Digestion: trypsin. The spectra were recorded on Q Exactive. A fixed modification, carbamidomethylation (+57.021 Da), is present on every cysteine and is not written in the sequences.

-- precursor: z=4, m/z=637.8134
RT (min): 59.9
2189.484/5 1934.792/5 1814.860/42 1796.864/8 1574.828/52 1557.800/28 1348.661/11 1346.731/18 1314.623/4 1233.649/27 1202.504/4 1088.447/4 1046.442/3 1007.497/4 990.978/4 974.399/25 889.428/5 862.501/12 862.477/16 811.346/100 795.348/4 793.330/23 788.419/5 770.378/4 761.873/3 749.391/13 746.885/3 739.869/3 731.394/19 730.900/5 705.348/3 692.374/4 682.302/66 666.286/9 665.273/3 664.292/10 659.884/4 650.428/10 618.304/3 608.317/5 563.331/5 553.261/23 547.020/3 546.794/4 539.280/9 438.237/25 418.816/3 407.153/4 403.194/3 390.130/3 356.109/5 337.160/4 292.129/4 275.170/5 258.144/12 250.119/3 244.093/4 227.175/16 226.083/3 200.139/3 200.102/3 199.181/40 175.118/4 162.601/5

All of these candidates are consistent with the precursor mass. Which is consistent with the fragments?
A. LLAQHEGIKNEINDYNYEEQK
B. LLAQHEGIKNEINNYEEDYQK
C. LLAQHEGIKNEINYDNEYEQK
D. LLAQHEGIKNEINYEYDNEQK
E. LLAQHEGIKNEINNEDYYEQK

Pick B, LLAQHEGIKNEINNYEEDYQK. The number of matched b and y ions is 13 for A, 17 for B, 12 for C, 11 for D and 13 for E.

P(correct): 0.99
Fragment matches: 275.170 y2; 438.237 y3; 553.261 y4; 682.302 y5; 811.346 y6; 974.399 y7; 1088.447 y8; 1202.504 y9; 227.175 b2; 563.331 b5; 692.374 b6; 749.391 b7; 862.477 b8; 1233.649 b11; 1346.731 b12; 730.900 b13++; 1574.828 b14; 258.144 y2-NH3; 664.292 y5-H2O; 665.273 y5-NH3; 793.330 y6-H2O; 731.394 b7-H2O; 608.317 b11-H2O++; 1557.800 b14-NH3; 199.181 a2; 200.102 int. AQ; 226.083 int. NE-H2O; 244.093 int. NE; 292.129 int. YQ; 337.160 int. AQH; 407.153 int. NYE